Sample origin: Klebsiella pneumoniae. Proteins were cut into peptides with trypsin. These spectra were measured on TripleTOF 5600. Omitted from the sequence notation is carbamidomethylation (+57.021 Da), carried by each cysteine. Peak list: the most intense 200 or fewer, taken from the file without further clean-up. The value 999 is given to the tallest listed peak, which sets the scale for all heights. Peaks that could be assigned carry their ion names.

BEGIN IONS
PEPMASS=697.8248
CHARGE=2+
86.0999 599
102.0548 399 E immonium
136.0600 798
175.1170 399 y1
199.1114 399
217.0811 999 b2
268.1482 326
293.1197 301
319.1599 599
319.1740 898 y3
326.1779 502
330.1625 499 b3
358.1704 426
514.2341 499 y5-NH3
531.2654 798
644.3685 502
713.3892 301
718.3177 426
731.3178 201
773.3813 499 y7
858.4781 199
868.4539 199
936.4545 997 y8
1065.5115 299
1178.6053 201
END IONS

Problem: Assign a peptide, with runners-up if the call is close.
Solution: TDLEYELPDGSR
Probability: 99%

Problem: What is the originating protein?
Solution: Mannonate dehydratase (uxuA_1, A0A486VFB7), residues 134 to 145; it is shared, with other genes numbering 3.